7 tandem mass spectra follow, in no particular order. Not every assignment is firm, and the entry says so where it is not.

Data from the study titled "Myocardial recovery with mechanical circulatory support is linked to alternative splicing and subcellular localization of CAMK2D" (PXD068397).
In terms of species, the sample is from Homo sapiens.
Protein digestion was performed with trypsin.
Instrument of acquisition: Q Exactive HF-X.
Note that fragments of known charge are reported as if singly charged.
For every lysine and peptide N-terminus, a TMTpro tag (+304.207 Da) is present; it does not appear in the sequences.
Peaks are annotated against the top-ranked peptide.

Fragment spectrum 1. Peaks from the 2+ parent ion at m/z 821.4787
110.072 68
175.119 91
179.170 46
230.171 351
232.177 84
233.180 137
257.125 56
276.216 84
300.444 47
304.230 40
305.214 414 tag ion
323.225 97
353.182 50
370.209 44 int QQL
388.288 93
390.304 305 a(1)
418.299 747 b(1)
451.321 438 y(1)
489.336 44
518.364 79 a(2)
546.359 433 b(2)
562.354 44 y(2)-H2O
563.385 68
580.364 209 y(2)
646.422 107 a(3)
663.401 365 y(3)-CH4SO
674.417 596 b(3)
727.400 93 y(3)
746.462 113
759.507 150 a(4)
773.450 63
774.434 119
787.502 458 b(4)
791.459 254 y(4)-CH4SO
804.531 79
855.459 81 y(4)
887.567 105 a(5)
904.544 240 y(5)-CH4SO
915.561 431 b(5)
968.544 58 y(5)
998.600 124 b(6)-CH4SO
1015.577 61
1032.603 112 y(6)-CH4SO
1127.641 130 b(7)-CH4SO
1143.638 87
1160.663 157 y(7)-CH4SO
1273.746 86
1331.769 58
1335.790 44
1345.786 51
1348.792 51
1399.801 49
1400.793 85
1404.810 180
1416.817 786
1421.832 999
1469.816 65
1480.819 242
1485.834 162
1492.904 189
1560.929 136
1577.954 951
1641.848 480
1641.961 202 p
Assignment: LQQLQM(ox)EK
ID confidence: 0.99
Next best: nothing close
Precursor mass error: +0.7 ppm

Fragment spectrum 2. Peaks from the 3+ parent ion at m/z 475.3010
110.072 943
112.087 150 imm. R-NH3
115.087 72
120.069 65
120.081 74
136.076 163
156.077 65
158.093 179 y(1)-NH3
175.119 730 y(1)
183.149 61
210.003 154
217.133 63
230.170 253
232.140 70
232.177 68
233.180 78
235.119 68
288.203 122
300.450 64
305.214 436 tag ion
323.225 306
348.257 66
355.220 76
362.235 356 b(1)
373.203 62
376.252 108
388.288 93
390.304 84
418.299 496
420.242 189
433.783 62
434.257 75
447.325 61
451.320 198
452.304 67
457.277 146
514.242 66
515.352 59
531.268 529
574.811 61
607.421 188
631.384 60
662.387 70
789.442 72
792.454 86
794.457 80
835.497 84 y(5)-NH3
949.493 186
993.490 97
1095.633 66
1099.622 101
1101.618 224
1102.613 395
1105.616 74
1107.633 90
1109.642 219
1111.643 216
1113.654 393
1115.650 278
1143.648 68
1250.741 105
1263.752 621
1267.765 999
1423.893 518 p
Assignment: GPIGSKTR
ID confidence: 0.90
Next best: nothing close
Precursor mass error: +0.5 ppm

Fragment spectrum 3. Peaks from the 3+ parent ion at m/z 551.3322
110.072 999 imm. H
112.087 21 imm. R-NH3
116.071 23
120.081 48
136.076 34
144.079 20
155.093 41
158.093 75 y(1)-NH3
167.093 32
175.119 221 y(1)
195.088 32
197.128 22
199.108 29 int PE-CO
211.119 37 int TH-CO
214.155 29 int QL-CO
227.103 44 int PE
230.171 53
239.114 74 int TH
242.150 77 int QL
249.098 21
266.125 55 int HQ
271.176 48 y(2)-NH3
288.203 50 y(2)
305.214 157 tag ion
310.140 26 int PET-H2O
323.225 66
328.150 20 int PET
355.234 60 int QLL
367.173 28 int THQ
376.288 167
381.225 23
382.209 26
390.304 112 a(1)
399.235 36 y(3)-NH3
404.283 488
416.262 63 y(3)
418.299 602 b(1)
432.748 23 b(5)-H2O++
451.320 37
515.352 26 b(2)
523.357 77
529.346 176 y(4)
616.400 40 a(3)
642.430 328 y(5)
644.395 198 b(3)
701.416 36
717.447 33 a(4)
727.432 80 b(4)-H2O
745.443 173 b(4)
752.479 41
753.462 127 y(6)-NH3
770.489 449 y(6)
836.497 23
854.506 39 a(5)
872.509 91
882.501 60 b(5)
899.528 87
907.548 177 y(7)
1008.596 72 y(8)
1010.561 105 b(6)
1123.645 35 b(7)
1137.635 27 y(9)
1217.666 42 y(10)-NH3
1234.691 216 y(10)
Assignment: LPETHQLLQLR
ID confidence: 0.99
Next best: nothing close
Precursor mass error: +0.4 ppm

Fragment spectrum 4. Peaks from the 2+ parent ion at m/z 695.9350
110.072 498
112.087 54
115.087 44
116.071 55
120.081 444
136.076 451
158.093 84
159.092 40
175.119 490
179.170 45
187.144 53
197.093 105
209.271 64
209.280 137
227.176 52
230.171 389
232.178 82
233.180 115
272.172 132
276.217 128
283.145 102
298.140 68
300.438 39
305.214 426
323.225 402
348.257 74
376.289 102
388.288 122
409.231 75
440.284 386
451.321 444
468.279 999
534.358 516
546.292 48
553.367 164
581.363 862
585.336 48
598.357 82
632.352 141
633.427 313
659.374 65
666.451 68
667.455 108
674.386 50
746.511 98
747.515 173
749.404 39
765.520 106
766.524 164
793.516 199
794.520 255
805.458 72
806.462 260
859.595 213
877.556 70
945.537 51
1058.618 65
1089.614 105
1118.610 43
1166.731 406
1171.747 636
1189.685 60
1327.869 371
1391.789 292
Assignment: none found

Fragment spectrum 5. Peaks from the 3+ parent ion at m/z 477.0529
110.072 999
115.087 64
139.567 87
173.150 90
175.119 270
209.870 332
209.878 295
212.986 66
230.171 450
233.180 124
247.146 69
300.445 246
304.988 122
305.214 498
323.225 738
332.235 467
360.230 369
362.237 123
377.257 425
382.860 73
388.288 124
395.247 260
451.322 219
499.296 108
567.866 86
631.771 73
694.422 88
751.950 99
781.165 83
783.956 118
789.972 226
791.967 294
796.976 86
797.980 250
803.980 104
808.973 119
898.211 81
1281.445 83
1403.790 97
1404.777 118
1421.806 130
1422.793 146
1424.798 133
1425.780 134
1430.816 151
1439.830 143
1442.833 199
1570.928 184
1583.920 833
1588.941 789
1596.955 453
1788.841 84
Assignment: unassigned

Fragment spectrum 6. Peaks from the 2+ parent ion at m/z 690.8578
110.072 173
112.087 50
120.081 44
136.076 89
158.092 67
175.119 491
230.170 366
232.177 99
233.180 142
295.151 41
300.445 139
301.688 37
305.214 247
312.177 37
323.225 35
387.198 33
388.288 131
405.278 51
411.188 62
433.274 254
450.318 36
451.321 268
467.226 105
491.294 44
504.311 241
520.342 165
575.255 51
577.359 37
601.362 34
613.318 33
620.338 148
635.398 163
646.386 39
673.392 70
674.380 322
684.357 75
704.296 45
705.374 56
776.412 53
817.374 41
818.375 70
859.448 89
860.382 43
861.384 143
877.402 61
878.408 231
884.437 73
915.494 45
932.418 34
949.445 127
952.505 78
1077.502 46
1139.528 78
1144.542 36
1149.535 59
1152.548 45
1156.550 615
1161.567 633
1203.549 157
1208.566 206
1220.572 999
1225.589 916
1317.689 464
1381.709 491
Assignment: no peptide assigned

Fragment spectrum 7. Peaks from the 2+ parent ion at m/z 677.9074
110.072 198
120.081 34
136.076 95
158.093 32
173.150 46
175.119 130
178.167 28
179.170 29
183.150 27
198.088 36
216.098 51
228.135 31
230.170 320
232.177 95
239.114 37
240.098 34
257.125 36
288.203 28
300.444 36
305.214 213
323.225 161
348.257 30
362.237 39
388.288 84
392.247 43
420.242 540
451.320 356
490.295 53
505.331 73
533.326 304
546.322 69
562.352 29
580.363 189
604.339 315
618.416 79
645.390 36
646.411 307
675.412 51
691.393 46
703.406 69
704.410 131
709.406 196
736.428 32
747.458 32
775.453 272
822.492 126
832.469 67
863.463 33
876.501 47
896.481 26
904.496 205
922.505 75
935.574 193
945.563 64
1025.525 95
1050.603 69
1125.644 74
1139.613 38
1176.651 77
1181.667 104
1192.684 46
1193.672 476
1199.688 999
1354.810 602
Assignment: no confident match